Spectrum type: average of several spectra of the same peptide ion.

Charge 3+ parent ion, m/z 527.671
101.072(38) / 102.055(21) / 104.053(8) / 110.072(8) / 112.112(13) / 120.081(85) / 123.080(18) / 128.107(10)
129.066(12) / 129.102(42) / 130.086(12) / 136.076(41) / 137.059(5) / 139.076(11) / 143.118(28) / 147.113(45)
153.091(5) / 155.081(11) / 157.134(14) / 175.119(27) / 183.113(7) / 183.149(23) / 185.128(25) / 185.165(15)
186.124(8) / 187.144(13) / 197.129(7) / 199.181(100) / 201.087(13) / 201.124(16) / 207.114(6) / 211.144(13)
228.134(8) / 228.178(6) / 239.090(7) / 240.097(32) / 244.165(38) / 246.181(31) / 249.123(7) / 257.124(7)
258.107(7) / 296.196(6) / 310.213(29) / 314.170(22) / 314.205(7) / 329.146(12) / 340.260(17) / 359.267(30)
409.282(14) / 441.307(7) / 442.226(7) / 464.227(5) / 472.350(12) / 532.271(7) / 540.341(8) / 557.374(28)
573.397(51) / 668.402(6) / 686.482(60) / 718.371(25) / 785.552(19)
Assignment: LLIAEQQVITILVK (confidence 99%)
Chemical formula: C74H133N17O20
Calculated monoisotopic mass: 1579.9913 Da
Share of listed intensity explained: 46%
Cleavages seen: 10 of 13
Protein's organism: Escherichia coli
Stretches of unproven order: A4-E5
Labelled peaks:
101.072  Imm-Q
102.055  Imm-E
129.102  y(1)-H2O+
130.086  y(1)-NH3+
147.113  y(1)+
199.181  a(2)+
246.181  y(2)+
296.196  int. VIT-H2O
314.170  int. IAE
314.205  int. VIT
329.146  int. AEQ
340.260  b(3)+
359.267  y(3)+
441.307  int. ITIL
442.226  int. IAEQ
472.350  y(4)+
540.341  b(5)+
573.397  y(5)+
668.402  b(6)+
686.482  y(6)+
785.552  y(7)+

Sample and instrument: The material is from Escherichia coli. Peptide fragmentation: HCD.